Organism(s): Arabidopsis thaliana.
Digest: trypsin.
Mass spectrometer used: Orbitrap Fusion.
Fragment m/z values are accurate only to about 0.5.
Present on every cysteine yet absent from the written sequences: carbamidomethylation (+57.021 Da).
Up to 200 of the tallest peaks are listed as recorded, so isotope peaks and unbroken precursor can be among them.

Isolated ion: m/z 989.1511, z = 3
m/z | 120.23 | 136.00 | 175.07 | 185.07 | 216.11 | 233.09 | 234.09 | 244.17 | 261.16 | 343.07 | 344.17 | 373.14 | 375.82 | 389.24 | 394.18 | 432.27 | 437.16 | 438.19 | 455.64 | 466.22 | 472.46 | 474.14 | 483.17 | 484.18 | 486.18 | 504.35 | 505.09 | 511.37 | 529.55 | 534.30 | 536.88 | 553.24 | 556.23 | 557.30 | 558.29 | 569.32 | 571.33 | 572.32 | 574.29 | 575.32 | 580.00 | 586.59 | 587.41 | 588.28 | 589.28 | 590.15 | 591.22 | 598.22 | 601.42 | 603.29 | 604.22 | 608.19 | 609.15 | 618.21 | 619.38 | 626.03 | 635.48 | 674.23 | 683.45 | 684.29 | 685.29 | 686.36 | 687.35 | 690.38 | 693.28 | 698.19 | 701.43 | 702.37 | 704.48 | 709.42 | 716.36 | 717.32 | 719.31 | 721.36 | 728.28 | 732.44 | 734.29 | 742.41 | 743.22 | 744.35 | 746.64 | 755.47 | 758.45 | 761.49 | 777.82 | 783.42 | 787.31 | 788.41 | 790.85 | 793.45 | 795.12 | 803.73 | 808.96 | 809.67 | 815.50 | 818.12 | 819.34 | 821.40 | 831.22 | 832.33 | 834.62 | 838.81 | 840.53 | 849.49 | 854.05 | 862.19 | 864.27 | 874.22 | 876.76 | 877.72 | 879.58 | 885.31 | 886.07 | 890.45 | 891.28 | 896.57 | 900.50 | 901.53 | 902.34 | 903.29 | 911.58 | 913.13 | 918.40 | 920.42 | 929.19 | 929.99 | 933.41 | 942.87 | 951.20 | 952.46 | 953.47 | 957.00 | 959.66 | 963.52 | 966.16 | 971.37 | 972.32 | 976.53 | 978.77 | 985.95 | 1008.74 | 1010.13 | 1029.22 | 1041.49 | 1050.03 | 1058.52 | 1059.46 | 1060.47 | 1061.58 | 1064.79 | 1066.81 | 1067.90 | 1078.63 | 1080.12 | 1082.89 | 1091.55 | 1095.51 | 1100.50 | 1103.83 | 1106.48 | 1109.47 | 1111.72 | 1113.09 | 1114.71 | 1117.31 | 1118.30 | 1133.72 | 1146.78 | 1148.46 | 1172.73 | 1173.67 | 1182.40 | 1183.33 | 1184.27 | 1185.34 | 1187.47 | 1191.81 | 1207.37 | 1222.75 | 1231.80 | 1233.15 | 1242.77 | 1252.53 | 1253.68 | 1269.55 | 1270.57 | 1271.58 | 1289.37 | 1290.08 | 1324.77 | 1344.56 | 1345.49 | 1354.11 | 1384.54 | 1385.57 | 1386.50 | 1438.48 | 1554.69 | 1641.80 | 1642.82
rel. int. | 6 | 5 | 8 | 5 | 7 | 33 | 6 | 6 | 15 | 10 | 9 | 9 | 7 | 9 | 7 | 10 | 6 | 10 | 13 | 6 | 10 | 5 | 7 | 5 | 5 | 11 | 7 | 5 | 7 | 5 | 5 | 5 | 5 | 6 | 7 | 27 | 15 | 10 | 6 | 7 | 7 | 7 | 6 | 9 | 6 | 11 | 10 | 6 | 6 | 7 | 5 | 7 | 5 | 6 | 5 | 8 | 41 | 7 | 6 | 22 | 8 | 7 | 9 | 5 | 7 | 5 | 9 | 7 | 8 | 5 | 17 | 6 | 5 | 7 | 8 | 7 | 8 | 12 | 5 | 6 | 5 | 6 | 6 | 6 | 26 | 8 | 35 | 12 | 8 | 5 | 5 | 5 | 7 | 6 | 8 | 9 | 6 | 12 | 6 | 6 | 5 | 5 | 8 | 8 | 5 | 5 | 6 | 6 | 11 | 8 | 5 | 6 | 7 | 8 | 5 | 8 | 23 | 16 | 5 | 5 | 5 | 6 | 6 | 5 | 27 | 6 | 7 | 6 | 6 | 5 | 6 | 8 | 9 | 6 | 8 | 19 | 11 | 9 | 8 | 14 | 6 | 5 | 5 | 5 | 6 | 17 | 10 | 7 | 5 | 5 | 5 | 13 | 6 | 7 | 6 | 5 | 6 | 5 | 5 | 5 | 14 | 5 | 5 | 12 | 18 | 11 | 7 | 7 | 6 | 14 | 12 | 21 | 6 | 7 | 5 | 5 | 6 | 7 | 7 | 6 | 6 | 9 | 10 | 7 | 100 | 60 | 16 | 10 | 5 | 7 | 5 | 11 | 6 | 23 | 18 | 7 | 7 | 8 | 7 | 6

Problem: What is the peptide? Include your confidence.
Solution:
#1 FIQDVETYLSQSGLDPNSALAFHQER, 99%

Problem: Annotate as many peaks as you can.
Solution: y11+ = 1269.55, y11+ isotope = 1270.57, y11++ = 635.48, y6+ = 787.31, a2+ = 233.09, y17++ = 929.19, y4+ = 569.32, y14++ = 777.82, y7+ = 900.50, y12+ = 1384.54, y21++ = 1182.40, y8+ = 971.37, y12+ isotope = 1385.57, y9+ = 1058.52, y5+ = 716.36, y7+ isotope = 901.53, b2+ = 261.16, y10+ = 1172.73, y18++ = 985.95, b9+ = 1109.47, y10+ isotope = 1173.67, y15++ or y22+++ = 821.40, y6+ isotope = 788.41, b4+ = 504.35, y8+ isotope = 972.32, y23++ = 1289.37, y9+ isotope = 1059.46, y3+ = 432.27, y11-NH3+ = 1252.53, b3+ = 389.24, y18-H2O++ = 976.53, y1+ = 175.07, b7-H2O+ or y22-H2O+++ = 815.50, y14+ = 1554.69, b6+ = 732.44, b5+ = 603.29, y15+ = 1641.80, y11-NH3+ isotope = 1253.68, y5+ isotope = 717.32, y15+ isotope = 1642.82, Y immonium = 136.00

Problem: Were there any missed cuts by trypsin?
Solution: Missed cleavages: none.